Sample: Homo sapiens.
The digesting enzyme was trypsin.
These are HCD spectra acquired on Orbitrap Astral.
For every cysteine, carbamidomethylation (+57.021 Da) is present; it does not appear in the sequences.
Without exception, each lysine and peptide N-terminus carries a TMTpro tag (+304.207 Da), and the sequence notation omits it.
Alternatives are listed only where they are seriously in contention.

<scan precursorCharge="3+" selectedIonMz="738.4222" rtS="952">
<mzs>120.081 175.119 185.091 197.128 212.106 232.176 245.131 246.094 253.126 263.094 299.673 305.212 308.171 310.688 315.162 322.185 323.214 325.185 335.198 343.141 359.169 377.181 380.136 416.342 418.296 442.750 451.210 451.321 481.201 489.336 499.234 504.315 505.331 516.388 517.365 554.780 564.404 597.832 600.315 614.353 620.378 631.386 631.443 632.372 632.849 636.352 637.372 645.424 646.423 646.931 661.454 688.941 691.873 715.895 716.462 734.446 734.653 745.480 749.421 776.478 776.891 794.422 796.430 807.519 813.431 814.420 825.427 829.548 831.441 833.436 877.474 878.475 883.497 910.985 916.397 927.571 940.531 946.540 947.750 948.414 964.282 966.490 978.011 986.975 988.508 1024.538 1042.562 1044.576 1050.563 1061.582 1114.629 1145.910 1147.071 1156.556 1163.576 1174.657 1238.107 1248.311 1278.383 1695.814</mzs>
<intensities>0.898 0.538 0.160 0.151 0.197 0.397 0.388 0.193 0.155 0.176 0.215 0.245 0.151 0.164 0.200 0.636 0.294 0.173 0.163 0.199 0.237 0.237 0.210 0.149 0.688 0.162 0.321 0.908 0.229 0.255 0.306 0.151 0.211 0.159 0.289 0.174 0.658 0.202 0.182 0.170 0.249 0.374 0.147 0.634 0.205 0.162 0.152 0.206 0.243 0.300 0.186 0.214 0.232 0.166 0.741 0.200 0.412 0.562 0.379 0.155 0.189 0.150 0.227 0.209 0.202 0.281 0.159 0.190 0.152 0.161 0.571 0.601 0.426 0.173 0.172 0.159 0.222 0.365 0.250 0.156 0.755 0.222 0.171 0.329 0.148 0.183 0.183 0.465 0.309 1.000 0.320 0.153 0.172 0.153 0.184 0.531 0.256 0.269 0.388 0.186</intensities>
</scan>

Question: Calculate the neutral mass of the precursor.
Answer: That works out to 2212.245 Da: (m/z − 1.00728) × 3.

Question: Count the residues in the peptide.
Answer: Residues: 14.

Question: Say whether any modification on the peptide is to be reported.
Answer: None.

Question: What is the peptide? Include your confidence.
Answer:
1. LDVLSNDLVMNMLK 0.98

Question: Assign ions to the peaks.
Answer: [(305.212, "tag ion"), (418.296, "b1"), (451.321, "y1"), (505.331, "a2"), (564.404, "y2"), (745.480, "b4"), (940.531, "y5"), (946.540, "b6"), (1061.582, "b7"), (1174.657, "b8")]

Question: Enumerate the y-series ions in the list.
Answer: y1, y2 and y5.